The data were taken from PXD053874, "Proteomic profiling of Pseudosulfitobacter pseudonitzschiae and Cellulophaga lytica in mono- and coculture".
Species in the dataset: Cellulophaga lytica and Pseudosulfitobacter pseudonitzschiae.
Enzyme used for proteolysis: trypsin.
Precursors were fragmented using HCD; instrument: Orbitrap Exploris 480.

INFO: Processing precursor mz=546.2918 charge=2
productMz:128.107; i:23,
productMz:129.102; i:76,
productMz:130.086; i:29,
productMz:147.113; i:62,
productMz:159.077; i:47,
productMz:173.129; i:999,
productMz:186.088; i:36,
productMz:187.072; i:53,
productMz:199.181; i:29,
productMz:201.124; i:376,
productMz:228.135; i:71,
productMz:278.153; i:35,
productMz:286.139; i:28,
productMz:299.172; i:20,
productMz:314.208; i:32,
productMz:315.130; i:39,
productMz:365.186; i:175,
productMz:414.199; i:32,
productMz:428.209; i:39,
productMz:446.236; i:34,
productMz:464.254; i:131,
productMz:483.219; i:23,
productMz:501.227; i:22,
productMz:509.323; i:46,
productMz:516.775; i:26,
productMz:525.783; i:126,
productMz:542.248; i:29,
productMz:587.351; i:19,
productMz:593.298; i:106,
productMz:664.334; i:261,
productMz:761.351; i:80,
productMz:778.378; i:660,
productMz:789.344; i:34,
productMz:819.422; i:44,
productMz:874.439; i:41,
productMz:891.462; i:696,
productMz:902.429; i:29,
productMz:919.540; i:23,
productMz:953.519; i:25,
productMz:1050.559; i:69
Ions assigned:
147.113: y(1) +K
278.153: y(2) +M
365.186: y(3) +S
464.254: y(4) +V
593.298: y(5) +E
664.334: y(6) +A
778.378: y(7) +N
891.462: y(8) +I
446.236: y(8)++
201.124: b(2) +SI
314.208: b(3) +I
129.102: y(1)-H2O
130.086: y(1)-NH3
761.351: y(7)-NH3
874.439: y(8)-NH3
173.129: a(2)
186.088: internal-NA
228.135: internal-IN
299.172: internal-INA
315.130: internal-NAE
414.199: internal-NAEV
Rank 1: SIINAEVSMK
Estimated confidence: 0.99
Could also be: none
Mass error: -0.2 ppm; Matched intensity: 84%; Bonds covered: 8 of 9; Protein's organism: Cellulophaga lytica; Stretches of unproven order: S1-I2